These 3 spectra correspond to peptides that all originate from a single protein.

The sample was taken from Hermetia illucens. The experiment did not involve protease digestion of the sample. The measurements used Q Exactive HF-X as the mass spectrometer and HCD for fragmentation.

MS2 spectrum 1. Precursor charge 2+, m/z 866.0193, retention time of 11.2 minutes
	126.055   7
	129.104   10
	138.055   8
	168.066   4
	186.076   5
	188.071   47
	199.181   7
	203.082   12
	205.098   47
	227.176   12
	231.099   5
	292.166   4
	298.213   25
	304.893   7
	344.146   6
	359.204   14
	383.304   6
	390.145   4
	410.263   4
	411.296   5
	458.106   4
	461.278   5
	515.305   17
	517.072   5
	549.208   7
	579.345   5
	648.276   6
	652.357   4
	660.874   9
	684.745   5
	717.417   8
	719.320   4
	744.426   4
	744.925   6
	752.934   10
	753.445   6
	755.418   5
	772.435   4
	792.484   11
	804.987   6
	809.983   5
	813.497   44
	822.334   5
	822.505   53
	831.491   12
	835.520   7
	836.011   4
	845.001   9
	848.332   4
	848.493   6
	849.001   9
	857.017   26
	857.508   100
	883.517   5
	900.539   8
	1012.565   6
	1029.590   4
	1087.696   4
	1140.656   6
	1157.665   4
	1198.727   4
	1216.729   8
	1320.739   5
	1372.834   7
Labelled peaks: 359.204 = y3, 515.305 = y4, 772.435 = y6, 900.539 = y7, 1029.590 = y8, 1157.665 = y9, 579.345 = y9^2, 1320.739 = y10, 660.874 = y10^2, 717.417 = y11^2, 752.934 = y12^2, 227.176 = b2, 298.213 = b3, 411.296 = b4, 831.491 = b7, 1087.696 = b9, 1216.729 = b10, 1372.834 = b11, 813.497 = b13^2, 755.418 = y6-17, 883.517 = y7-17, 1012.565 = y8-17, 1140.656 = y9-17, 652.357 = y10-17^2, 744.426 = y12-17^2, 1198.727 = b10-18, 804.987 = b13-17^2, 199.181 = a2, 383.304 = a4, 857.017 = parent-18^2, 857.508 = parent-17^2, 292.166 = int YK, 410.263 = int RPR, 461.278 = int LALY, 744.925 = y12-17^2+i
Sequence: LLALYKEKKERPRS
Confidence: confident

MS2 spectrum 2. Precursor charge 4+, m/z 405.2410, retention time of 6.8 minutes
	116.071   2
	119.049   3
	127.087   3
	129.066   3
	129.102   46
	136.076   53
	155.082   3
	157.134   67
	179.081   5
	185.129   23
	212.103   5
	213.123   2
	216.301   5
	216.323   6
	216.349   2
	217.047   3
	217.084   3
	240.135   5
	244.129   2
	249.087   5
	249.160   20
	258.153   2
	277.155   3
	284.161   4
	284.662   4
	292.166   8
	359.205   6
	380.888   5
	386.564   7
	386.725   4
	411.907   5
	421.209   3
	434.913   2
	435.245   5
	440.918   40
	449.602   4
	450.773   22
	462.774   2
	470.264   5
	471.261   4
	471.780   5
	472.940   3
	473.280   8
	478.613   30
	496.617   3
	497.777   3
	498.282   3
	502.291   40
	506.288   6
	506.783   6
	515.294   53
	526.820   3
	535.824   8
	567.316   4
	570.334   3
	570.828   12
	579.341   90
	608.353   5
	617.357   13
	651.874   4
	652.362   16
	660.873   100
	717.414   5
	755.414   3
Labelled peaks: 359.205 = y3, 258.153 = y4^2, 386.725 = y6^2, 450.773 = y7^2, 515.294 = y8^2, 579.341 = y9^2, 386.564 = y9^3, 660.873 = y10^2, 440.918 = y10^3, 717.414 = y11^2, 478.613 = y11^3, 502.291 = y12^3, 185.129 = b2, 498.282 = y4-17, 755.414 = y6-17, 506.288 = y8-18^2, 506.783 = y8-17^2, 570.334 = y9-18^2, 570.828 = y9-17^2, 651.874 = y10-18^2, 652.362 = y10-17^2, 157.134 = a2, 249.160 = int LY-28, 277.155 = int LY, 292.166 = int YK, 421.209 = int YKE, 136.076 = imm(Y)
Sequence: LALYKEKKERPRS
Confidence: confident

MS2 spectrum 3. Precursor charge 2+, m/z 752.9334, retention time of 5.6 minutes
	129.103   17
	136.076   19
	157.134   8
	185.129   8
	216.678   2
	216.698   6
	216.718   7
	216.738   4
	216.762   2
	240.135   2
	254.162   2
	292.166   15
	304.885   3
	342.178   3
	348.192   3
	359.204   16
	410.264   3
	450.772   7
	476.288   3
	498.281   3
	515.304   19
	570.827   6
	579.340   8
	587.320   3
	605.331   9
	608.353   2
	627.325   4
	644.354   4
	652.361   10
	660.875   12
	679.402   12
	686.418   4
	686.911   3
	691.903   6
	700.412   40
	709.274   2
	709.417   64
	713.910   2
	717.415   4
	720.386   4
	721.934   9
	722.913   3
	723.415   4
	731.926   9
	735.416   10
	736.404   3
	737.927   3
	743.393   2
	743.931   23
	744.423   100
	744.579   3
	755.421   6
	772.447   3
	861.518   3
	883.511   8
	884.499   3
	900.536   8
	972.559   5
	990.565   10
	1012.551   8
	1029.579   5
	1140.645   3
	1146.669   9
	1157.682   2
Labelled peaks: 359.204 = y3, 515.304 = y4, 644.354 = y5, 772.447 = y6, 900.536 = y7, 450.772 = y7^2, 1029.579 = y8, 1157.682 = y9, 579.340 = y9^2, 660.875 = y10^2, 717.415 = y11^2, 185.129 = b2, 348.192 = b3, 476.288 = b4, 605.331 = b5, 861.518 = b7, 990.565 = b8, 1146.669 = b9, 700.412 = b11^2, 342.178 = y3-17, 498.281 = y4-17, 627.325 = y5-17, 755.421 = y6-17, 883.511 = y7-17, 1012.551 = y8-17, 1140.645 = y9-17, 570.827 = y9-17^2, 652.361 = y10-17^2, 587.320 = b5-18, 972.559 = b8-18, 691.903 = b11-17^2, 157.134 = a2, 743.931 = parent-18^2, 744.423 = parent-17^2, 254.162 = int RP, 292.166 = int YK, 410.264 = int RPR, 136.076 = imm(Y)
Sequence: ALYKEKKERPRS
Confidence: confident

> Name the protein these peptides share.
Small ribosomal subunit protein uS12 (HERILL_LOCUS11111, A0A7R8UWN8).

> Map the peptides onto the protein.
LLALYKEKKERPRS (130-143), LALYKEKKERPRS (131-143), ALYKEKKERPRS (132-143).

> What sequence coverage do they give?
The peptides cover 14 of the 143 residues, i.e. 10%.